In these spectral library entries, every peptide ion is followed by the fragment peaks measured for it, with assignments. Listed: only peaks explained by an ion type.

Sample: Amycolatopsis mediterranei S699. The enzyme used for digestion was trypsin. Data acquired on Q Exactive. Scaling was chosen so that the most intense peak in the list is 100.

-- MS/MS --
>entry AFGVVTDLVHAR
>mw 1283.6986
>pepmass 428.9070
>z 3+
#mass/charge Abund label
110.071 1 imm H
120.081 100 imm F
129.102 34 int. GV-CO
157.097 16 int. GV
173.128 15 int. VT-CO
175.119 17 y1
183.113 2 int. VT-H2O
191.118 70 a2
201.123 9 int. VT
205.097 2 int. FG
217.081 2 int. TD
219.112 17 b2
241.642 1 y4²⁺
246.155 7 y2
256.165 6 int. GVV
276.132 9 b3
316.150 6 int. VTD
330.165 5 int. TDL
366.186 2 y3-NH3
383.215 21 y3
403.231 2 int. FGVV
406.224 13 y7²⁺
446.756 3 y8-H2O²⁺
455.761 9 y8²⁺
482.282 17 y4
533.800 3 y10²⁺
595.368 22 y5
710.395 31 y6
793.427 2 y7-H2O
794.412 2 y7-NH3
811.442 54 y7
910.510 22 y8
Posterior probability: 0.99

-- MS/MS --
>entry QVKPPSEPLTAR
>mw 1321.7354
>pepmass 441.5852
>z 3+
#mass/charge Abund label
101.071 7 a1
102.055 20 imm E
158.092 4 y1-NH3
175.119 21 y1
183.149 14 int. PL-CO
200.140 10 a2
210.123 6 b2-H2O
211.145 6 int. PL
246.156 7 y2
264.134 5 int. PPS-H2O
270.171 4 y5-H2O²⁺
279.173 41 y5²⁺
282.145 4 int. PPS
329.192 4 y3-H2O
338.218 4 b3-H2O
347.203 41 y3
374.702 7 b7-H2O²⁺
411.188 15 int. PPSE
435.583 10 prec-H2O³⁺
436.255 19 b4-NH3
460.287 35 y4
475.263 4 y9-H2O²⁺
484.268 15 y9²⁺
540.313 7 y5-NH3
557.339 100 y5
620.342 10 b6-NH3
686.380 8 y6
748.392 5 b7-H2O
749.383 15 b7-NH3
870.460 9 y8
Posterior probability: 0.99

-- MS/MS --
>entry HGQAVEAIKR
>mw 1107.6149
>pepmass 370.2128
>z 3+
#mass/charge Abund label
84.045 12 imm E-H2O
84.081 15 imm K-NH3
86.097 100 imm L/I
101.071 11 imm Q
102.055 18 imm E
110.071 58 imm H
112.087 8 imm R-NH3
158.092 4 y1-NH3
175.119 44 y1
323.146 4 b3
394.182 18 b4
416.295 4 y3
487.333 10 y4
493.255 6 b5
616.376 18 y5
Posterior probability: 0.99

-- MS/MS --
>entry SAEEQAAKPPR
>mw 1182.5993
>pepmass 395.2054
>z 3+
#mass/charge Abund label
84.045 37 imm E-H2O
84.081 54 imm K-NH3
101.071 11 imm Q
102.055 25 imm E
131.081 100 a2
159.076 42 b2
175.119 36 y1
369.223 68 y3
448.750 11 y8²⁺
497.318 11 y4
504.262 39 y9-H2O²⁺
513.270 43 y9²⁺
568.352 28 y5
639.390 39 y6
Posterior probability: 0.99